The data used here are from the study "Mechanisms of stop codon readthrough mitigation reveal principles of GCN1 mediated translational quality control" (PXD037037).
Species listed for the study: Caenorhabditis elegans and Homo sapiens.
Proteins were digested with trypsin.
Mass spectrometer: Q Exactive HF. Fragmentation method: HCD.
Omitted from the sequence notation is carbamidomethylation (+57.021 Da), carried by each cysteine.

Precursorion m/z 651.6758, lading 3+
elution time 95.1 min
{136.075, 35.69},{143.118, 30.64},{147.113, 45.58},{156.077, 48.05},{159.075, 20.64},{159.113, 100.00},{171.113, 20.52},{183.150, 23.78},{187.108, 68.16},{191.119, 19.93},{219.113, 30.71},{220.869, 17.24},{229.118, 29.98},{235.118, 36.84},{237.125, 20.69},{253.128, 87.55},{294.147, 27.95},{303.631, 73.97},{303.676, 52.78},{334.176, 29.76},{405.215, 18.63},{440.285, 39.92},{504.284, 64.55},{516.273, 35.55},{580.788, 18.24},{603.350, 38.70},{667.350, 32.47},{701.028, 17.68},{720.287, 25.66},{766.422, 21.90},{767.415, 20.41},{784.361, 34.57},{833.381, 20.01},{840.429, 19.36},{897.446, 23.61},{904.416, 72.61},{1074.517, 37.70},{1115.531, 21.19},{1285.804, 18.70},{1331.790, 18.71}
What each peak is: Imm-Y (136.075), y1 (147.113), y2 (294.147), y5++ (334.176), y4-CH4SO (440.285), y4 (504.284), y5-CH4SO (603.350), y5 (667.350), b6 (720.287), y6 (766.422), b7 (833.381), b8 (904.416), b10 (1074.517)
Best hit: M[Oxidation]SDRVDLAVAIVYPLM[Oxidation]K, high, 99%
Modified residues: oxidation on M1 and oxidation on M16
Share of listed intensity explained: 35%
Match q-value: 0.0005
Organism: Homo sapiens
Observed mass: 1952.006 Da
Residues whose order the peaks leave open: M1-D6, V9-A10, P14-L15